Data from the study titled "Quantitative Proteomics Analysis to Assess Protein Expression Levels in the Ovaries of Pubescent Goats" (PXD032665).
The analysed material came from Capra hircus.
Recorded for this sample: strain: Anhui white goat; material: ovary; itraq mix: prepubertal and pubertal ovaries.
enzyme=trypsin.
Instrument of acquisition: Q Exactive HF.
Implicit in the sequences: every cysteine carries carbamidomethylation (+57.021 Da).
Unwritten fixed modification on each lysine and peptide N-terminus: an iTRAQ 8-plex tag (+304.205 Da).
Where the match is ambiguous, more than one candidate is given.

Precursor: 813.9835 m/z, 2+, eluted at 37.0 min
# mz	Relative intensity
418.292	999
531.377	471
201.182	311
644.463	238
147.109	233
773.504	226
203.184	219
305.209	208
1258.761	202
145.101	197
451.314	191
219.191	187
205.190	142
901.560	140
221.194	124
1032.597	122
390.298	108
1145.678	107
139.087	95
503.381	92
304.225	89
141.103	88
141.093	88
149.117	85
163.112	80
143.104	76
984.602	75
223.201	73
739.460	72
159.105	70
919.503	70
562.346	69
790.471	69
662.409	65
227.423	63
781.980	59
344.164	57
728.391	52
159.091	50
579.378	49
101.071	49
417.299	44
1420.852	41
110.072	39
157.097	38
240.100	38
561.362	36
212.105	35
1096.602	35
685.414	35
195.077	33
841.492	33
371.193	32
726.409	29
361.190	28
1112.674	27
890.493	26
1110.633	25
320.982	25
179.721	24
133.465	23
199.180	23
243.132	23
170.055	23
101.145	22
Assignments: 451.314 [y(1)+]; 579.378 [y(2)+]; 726.409 [y(3)+]; 1096.602 [y(6)+]; 418.292 [b(1)+]; 531.377 [b(2)+]; 644.463 [b(3)+]; 773.504 [b(4)+]; 901.560 [b(5)+]; 561.362 [y(2)-H2O+]; 562.346 [y(2)-NH3+]; 662.409 [y(3)-CH4SO+]; 790.471 [y(4)-CH4SO+]; 1032.597 [y(6)-CH4SO+]; 1145.678 [y(7)-CH4SO+]; 984.602 [b(6)-CH4SO+]; 390.298 [a(1)+]; 503.381 [a(2)+]; 371.193 [internal LEQ]; 101.071 [imm. Q]; 305.209 [tag ion]
First choice: LILEQM[+15.9949]QK
Confidence in the match: 0.99
Runners-up: none in contention
Modified residues: oxidation on M6
Formula: C58[13C]14H127N17[15N]2O20S
Calculated monoisotopic mass: 1625.9636 Da
Precursor mass error: -6.8 ppm
Bond coverage: 7 of 7
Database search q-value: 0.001
Neutral mass: 1625.952 Da
Residues whose order the peaks leave open: none